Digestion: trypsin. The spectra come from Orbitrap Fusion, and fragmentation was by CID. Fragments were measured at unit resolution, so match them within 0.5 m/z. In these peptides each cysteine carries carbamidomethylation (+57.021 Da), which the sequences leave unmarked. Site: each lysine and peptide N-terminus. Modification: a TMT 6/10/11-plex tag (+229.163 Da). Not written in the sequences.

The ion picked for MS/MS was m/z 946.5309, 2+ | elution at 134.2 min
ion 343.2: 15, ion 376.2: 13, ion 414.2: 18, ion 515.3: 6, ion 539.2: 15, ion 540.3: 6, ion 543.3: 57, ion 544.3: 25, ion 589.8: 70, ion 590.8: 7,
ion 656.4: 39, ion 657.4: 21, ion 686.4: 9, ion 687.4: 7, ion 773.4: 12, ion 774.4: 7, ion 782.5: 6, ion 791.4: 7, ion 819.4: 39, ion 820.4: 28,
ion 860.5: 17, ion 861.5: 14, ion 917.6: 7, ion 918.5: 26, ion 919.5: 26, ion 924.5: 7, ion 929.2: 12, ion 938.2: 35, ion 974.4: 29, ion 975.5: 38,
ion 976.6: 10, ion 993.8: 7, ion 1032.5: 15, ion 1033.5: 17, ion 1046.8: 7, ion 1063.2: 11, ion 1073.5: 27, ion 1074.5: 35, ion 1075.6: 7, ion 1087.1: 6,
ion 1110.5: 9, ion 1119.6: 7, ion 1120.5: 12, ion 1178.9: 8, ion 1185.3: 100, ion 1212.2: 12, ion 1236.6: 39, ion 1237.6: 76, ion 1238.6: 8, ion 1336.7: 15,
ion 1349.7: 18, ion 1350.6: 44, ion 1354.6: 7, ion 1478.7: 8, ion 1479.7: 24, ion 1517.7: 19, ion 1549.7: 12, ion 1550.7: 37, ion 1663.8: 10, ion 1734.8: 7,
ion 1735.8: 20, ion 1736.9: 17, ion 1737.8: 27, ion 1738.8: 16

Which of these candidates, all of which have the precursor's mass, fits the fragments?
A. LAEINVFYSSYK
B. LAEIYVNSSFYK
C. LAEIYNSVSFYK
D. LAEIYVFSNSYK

B fits best. Ion matches (b and y): 10 for A, 19 for B, 15 for C and 14 for D.

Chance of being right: 0.99
Explained peaks: b(1) = 343.2; y(1) = 376.2; b(2) = 414.2; a(3) = 515.3; y(2) = 539.2; y(2) iso1 = 540.3; b(3) = 543.3; b(3) iso1 = 544.3; b(4) = 656.4; b(4) iso1 = 657.4; y(3) = 686.4; y(4) = 773.4; y(4) iso1 = 774.4; a(5) = 791.4; b(5) = 819.4; y(5) = 860.5; b(6) = 918.5; y(6) = 974.4; b(7) = 1032.5; y(7) = 1073.5; b(8) = 1119.6; y(8) = 1236.6; b(10)-17 = 1336.7; y(9) = 1349.7; y(10) = 1478.7; y(11) = 1549.7